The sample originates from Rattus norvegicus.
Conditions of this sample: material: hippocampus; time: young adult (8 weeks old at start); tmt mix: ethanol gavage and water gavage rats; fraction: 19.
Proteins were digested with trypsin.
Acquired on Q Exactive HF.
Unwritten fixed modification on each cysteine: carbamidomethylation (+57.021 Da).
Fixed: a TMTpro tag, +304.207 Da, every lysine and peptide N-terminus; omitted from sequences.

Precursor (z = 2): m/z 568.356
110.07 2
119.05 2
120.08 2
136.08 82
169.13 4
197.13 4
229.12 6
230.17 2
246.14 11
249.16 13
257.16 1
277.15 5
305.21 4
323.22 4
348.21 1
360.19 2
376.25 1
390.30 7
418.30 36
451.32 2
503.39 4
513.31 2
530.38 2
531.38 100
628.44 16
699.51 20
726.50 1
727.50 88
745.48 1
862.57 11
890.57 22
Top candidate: LLPVYLN
Posterior probability: 0.95
Formula: C49[13C]7H91N9[15N]2O13; Intensity explained: 95%; Cleavages seen: 5 of 6; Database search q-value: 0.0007; Neutral mass: 1134.697 Da; Specificity: one end was not made by the enzyme; Order not fixed by the main ion series: L6-N7
Annotation: 136.08: imm Y | 169.13: int(PV-CO) | 197.13: int(PV) | 229.12: y2-NH3 | 246.14: y2 | 249.16: int(YL-CO) | 277.15: int(YL) | 305.21: tag ion | 360.19: int(PVY) | 390.30: a1 | 418.30: b1 | 503.39: a2 | 531.38: b2 | 628.44: b3 | 699.51: a4 | 727.50: b4 | 862.57: a5 | 890.57: b5